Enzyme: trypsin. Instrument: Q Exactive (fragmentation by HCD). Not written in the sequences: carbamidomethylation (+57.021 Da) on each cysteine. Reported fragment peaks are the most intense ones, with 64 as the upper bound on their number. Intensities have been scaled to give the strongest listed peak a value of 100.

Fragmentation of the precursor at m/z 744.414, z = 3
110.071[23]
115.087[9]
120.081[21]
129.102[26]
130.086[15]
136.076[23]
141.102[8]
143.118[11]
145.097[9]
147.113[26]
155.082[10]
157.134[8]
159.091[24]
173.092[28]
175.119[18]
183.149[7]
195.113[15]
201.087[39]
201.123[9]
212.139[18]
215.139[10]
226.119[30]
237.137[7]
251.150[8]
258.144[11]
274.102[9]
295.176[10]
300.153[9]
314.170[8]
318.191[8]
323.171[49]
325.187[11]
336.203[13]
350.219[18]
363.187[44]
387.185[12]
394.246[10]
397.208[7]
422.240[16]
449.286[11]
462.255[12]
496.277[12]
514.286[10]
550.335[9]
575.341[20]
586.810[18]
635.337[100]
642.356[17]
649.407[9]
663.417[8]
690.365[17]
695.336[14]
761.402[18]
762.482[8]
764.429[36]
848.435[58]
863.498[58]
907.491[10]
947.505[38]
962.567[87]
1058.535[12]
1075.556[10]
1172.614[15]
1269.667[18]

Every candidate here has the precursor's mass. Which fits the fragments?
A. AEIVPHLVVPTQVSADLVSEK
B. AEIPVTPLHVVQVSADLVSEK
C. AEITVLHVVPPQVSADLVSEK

Choose C, AEITVLHVVPPQVSADLVSEK. b and y ions that find a matching peak: 11 for A, 11 for B and 19 for C.

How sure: near certain
Fragment ions: y1 +K at 147.113, y3 +SE at 363.187, y4 +V at 462.255, y5 +L at 575.341, y6 +D at 690.365, y7 +A at 761.402, y8 +S at 848.435, y9 +V at 947.505, y10 +Q at 1075.556, y11 +P at 1172.614, y11^2+ at 586.810, y12 +P at 1269.667, y12^2+ at 635.337, b2 +AE at 201.087, b3 +I at 314.170, b5 +TV at 514.286, b7 +LH at 764.429, b8 +V at 863.498, b9 +V at 962.567, y1-H2O at 129.102, y1-NH3 at 130.086, y2-H2O at 258.144, y10-NH3 at 1058.535, b4-H2O at 397.208, b5-H2O at 496.277, a2 at 173.092, internal PP at 195.113, internal TV at 201.123, internal IT at 215.139, internal PQ at 226.119, internal HV at 237.137, internal LH at 251.150, internal SAD at 274.102, internal ADL at 300.153, internal PPQ at 323.171, internal PQV at 325.187, internal HVV at 336.203, internal VLH at 350.219, internal SADL at 387.185, internal VPPQ at 422.240, internal VLHV at 449.286, imm H at 110.071